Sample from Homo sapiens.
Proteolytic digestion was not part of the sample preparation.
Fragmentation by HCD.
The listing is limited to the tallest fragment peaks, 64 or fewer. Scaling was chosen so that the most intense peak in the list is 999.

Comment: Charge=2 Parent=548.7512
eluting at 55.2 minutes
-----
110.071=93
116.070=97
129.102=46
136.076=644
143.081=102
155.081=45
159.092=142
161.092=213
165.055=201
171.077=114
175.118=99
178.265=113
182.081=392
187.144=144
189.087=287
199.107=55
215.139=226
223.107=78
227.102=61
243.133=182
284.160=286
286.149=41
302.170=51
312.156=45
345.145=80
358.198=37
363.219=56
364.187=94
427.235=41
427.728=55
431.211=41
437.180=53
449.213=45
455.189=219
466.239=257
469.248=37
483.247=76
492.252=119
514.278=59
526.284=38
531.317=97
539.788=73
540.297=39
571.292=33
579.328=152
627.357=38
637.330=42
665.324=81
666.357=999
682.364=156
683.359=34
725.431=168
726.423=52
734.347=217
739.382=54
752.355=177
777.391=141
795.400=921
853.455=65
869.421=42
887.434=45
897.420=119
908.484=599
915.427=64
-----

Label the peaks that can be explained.
- 110.07: imm. H
- 136.08: imm. Y
- 182.08: y(1)
- 189.09: a(2)
- 345.15: y(2)
- 364.19: int(ISY)
- 437.18: b(4)-H2O
- 449.21: b(8)-H2O++
- 455.19: b(4)
- 637.33: a(6)
- 665.32: b(6)
- 734.35: b(7)-H2O
- 752.36: b(7)
- 897.42: b(8)-H2O
- 915.43: b(8)

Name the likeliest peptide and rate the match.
{"DTTHPISYY": "99%"}

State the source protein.
Glutathione hydrolase 1 proenzyme (GGT1, P19440), residues 361 to 369 (not unique: other genes encoding it, 2).

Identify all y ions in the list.
y1 and y2.